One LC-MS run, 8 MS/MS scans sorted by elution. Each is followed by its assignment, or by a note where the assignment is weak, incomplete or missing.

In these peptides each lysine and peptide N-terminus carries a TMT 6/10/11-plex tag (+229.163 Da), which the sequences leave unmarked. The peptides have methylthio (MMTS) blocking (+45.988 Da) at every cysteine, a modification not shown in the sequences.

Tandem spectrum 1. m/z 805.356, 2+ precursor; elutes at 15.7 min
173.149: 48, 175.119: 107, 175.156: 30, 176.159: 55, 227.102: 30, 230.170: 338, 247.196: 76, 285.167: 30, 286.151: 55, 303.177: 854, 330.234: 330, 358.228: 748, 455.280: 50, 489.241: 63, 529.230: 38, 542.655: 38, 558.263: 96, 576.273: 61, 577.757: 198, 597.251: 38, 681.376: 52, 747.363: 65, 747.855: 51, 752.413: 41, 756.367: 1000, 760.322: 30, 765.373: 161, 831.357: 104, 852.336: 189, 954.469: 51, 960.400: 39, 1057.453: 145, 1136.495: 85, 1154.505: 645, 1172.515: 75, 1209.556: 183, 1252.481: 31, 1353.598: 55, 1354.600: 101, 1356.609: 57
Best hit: QPPEASDS(+79.97)ADQR
Reliability: good, 85%
Runners-up: QPPEAS(+79.97)DSADQR - speculative, 15%
Theoretical neutral mass: 1608.6984 Da
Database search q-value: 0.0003
Species: Mus musculus
Measured neutral mass: 1608.697 Da
Annotated peaks for the leading candidate:
- 175.12: y1
- 227.10: internal PE
- 230.17: whole tag
- 285.17: y2-H2O
- 286.15: y2-NH3
- 303.18: y2
- 330.23: a1
- 358.23: b1
- 455.28: b2
- 489.24: y4
- 529.23: y10-H3PO4++
- 558.26: y5-H3PO4
- 577.76: y11-H3PO4++
- 597.25: internal PPEASD
- 681.38: b4
- 752.41: b5
- 756.37: precursor-H3PO4++
- 760.32: y7-H3PO4
- 831.36: y8-H3PO4
- 954.47: b7
- 960.40: y9-H3PO4
- 1057.45: y10-H3PO4
- 1154.51: y11-H3PO4
- 1209.56: b10-H3PO4
- 1252.48: y11

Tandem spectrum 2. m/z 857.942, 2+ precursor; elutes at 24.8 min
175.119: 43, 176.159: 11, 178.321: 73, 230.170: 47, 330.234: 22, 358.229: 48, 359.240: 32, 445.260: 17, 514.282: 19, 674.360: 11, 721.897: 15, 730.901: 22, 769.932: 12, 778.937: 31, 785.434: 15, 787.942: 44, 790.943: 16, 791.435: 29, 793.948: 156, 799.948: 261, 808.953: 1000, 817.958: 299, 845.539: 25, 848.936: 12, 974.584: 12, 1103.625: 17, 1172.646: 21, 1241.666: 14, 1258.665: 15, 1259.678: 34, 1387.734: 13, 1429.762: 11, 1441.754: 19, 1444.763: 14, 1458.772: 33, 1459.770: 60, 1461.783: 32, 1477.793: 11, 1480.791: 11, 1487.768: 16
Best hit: QSS(+79.97)EEKEAIR
Reliability: firm, 98%
Theoretical neutral mass: 1713.8704 Da
Species: Mus musculus
Measured neutral mass: 1713.869 Da
Annotated peaks:
- 175.12: y1
- 230.17: whole tag
- 330.23: a1
- 358.23: b1
- 359.24: y3
- 445.26: b2
- 514.28: b3-H3PO4
- 721.90: b9-H3PO4++
- 808.95: precursor-H3PO4++
- 845.54: y5
- 848.94: precursor-H2O++
- 974.58: y6
- 1103.63: y7
- 1172.65: y8-H3PO4
- 1258.67: b7-H3PO4
- 1259.68: y9-H3PO4

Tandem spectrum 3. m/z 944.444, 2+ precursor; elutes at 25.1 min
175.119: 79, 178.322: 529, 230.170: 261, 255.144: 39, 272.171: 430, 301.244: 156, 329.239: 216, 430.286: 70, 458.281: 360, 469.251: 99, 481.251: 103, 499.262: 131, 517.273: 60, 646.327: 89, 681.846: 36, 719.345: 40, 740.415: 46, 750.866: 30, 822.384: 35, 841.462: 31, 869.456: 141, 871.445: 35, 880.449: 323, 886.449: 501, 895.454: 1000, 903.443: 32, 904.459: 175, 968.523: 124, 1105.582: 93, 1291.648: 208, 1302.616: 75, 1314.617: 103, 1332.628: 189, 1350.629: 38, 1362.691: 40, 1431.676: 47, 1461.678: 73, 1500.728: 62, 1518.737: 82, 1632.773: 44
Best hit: VEPGQEVHADASS(+79.97)PR
Reliability: good, 95%
Theoretical neutral mass: 1886.8727 Da
Species: Mus musculus
Measured neutral mass: 1886.873 Da
Annotated peaks:
- 175.12: y1
- 230.17: whole tag
- 255.14: y2-NH3
- 272.17: y2
- 301.24: a1
- 329.24: b1
- 430.29: a2
- 458.28: b2
- 499.26: y5-H3PO4
- 646.33: b10++
- 681.85: b11++
- 740.42: b5
- 822.38: y8-H3PO4
- 841.46: a6
- 869.46: b6
- 895.45: precursor-H3PO4++
- 968.52: b7
- 1105.58: b8
- 1291.65: b10
- 1332.63: y13-H3PO4
- 1362.69: b11
- 1461.68: y14-H3PO4
- 1518.74: b13-H3PO4

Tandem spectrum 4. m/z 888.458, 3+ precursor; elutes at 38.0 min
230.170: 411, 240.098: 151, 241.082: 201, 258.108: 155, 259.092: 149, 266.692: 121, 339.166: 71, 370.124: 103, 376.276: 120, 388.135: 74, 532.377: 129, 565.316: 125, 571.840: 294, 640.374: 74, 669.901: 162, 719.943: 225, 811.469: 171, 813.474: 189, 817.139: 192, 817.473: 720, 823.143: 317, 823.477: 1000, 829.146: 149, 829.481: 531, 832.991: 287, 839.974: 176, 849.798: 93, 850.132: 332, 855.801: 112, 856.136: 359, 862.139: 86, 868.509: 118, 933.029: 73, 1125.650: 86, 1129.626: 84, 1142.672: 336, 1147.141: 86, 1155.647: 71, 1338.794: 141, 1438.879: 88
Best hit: TS(+79.97)SKESS(+79.97)PVPSPTLDRK
Reliability: speculative, 30%
Runners-up: TSS(+79.97)KESS(+79.97)PVPSPTLDRK - speculative, 25%; T(+79.97)SSKESS(+79.97)PVPSPTLDRK - speculative, 10%; TSSKES(+79.97)S(+79.97)PVPSPTLDRK - speculative, 10%; another sequence or form - speculative, 25%
Measured neutral mass: 2662.352 Da
Annotated peaks for the leading candidate:
- 230.17: whole tag
- 266.69: y2++
- 376.28: y1
- 532.38: y2
- 571.84: y8++
- 669.90: y10++
- 855.80: precursor-H3PO4+++
- 1125.65: y8-NH3
- 1142.67: y8
- 1338.79: y10

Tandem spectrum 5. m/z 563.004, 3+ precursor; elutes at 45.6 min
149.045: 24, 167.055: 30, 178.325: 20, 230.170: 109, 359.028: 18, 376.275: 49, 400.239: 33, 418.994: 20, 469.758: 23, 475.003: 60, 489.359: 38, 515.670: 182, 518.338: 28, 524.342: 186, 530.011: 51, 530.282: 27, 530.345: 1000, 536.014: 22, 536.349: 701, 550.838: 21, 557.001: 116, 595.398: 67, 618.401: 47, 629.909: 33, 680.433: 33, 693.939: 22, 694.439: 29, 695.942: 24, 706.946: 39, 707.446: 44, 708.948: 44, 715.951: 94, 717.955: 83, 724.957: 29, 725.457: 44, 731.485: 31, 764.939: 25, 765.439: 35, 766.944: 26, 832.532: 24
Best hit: TS(+79.97)KTIELK
Reliability: good, 90%
Runners-up: T(+79.97)SKTIELK - speculative, 5%
Theoretical neutral mass: 1685.9937 Da
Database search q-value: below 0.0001
Species: Mus musculus
Measured neutral mass: 1685.990 Da
Annotated peaks for the leading candidate:
- 230.17: whole tag
- 376.28: y1
- 400.24: b2-H3PO4
- 469.76: b4-H2O++
- 489.36: y2
- 530.35: precursor-H3PO4+++
- 550.84: b6-H3PO4++
- 557.00: precursor-H2O+++
- 595.40: y6++
- 618.40: y3
- 629.91: y7-H3PO4++
- 731.49: y4
- 832.53: y5

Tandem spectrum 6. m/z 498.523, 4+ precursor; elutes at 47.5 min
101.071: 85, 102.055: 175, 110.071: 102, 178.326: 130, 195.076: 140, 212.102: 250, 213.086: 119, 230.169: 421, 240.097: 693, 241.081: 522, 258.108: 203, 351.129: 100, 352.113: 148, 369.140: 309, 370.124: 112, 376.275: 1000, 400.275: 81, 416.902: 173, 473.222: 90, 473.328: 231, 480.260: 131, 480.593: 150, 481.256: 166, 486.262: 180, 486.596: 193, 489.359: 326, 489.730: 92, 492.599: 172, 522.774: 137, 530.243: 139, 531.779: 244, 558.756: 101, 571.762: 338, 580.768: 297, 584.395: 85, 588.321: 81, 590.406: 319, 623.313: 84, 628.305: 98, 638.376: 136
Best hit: SLS(+79.97)PNHNTLQTLK
Reliability: good, 90%
Runners-up: S(+79.97)LSPNHNTLQTLK - speculative, 5%
Theoretical neutral mass: 1990.0654 Da
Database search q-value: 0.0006
Species: Mus musculus
Measured neutral mass: 1990.063 Da
Annotated peaks for the leading candidate:
- 101.07: imm(Q)
- 110.07: imm(H)
- 230.17: whole tag
- 376.28: y1
- 473.22: b6++
- 481.26: b7-H3PO4++
- 489.36: y2
- 530.24: b7++
- 531.78: b8-H3PO4++
- 571.76: b8-H2O++
- 580.77: b8++
- 588.32: b9-H3PO4++
- 590.41: y3
- 628.31: b9-H2O++

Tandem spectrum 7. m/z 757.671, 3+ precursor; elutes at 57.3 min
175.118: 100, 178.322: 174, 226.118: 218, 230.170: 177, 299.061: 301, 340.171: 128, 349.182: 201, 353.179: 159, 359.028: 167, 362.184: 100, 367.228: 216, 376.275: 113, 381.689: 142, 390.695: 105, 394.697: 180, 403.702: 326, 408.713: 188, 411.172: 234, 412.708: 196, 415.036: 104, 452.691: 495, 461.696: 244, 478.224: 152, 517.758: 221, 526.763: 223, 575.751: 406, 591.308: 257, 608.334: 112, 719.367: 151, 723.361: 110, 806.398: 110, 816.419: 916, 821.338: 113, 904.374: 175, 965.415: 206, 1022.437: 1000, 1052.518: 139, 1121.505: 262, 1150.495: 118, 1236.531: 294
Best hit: HTS(+79.97)ADTLDVGCPQLESSR
Reliability: tentative, 60%
Runners-up: HT(+79.97)SADTLDVGCPQLESSR - tentative, 40%
Species: Mus musculus
Measured neutral mass: 2269.991 Da
Annotated peaks for the leading candidate:
- 175.12: y1
- 226.12: internal PQ
- 230.17: whole tag
- 349.18: y3
- 362.18: b5-H3PO4++
- 367.23: b1
- 408.71: y7++
- 411.17: b5++
- 412.71: b6-H3PO4++
- 452.69: b6-H2O++
- 461.70: b6++
- 478.22: y4
- 526.76: b8-H3PO4++
- 575.75: b8++
- 591.31: y5
- 608.33: b4-H3PO4
- 719.37: y6
- 723.36: b5-H3PO4
- 816.42: y7
- 821.34: b5
- 904.37: b6-H2O
- 965.42: y8
- 1022.44: y9
- 1052.52: b8-H3PO4
- 1121.51: y10
- 1150.50: b8
- 1236.53: y11

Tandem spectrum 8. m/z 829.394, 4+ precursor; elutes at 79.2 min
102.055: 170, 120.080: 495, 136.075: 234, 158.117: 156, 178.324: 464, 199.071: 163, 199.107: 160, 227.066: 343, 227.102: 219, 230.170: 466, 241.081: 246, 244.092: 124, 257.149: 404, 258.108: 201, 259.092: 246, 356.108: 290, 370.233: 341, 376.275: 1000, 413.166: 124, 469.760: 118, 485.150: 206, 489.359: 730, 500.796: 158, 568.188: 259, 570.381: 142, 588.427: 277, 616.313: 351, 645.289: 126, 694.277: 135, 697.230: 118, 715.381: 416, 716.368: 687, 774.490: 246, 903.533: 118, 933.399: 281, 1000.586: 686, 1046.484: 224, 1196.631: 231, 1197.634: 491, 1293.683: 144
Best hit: VDGDVCS(+79.97)LNEFSITGSTYAPEGEVLK
Reliability: good, 90%
Theoretical neutral mass: 3313.5541 Da
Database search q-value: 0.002
Species: Mus musculus
Measured neutral mass: 3313.547 Da
Annotated peaks:
- 102.06: imm(E)
- 120.08: imm(F)
- 136.08: imm(Y)
- 199.11: internal PE-CO
- 227.10: internal PE
- 230.17: whole tag
- 244.09: internal NE
- 376.28: y1
- 413.17: internal PEGE
- 489.36: y2
- 500.80: y7++
- 588.43: y3
- 616.31: b4
- 715.38: b5
- 774.49: y5
- 903.53: y6
- 933.40: b7-H3PO4
- 1000.59: y7
- 1046.48: b8-H3PO4

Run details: Organism of origin: Mus musculus. The sample: strain: C57BL/6J; material: quadriceps muscle; extract: TiO2 phosphopeptide enrichment (acetyl-lysine flow-through); sex: female; mixed groups: young, aged, aged + Corylin, pooled reference. Proteolytic enzyme: trypsin. Instrument = Orbitrap Fusion Lumos.